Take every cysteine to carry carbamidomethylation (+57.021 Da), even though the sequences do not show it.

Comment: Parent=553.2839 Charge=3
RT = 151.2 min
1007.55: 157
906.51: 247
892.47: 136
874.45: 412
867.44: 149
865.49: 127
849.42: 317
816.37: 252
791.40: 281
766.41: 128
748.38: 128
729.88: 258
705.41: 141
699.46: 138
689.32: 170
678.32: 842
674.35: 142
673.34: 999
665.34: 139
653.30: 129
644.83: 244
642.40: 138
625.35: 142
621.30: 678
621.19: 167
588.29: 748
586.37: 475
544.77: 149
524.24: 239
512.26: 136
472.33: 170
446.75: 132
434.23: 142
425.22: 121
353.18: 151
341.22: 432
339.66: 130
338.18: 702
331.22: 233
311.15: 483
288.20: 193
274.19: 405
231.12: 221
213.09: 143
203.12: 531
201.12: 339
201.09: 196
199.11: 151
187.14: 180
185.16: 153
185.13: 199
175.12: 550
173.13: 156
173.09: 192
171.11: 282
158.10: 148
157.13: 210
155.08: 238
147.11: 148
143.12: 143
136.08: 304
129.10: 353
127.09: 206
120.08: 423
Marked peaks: 175.12 = y1+, 338.18 = y2+, 524.24 = y4+, 621.30 = y5+, 311.15 = y5++, 678.32 = y6+, 339.66 = y6++, 791.40 = y7+, 653.30 = b6+, 867.44 = b8+, 874.45 = y8-H2O+, 748.38 = b7-H2O+, 849.42 = b8-H2O+, 425.22 = b8-H2O++, 120.08 = imm. F, 136.08 = imm. Y
Possible sequences: {"SPHPFSITLGPADYR": 0.99}
Mods: none
Formula: C76H112N20O22
Precursor error: +2.3 ppm
Share of listed intensity explained: 34%

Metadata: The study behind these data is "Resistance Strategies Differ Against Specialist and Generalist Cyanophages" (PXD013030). Recorded for this sample: organism: Synechococcus; treatment: cyanophage infection. Enzyme used for proteolysis: trypsin. Which instrument and fragmentation? Q Exactive and HCD.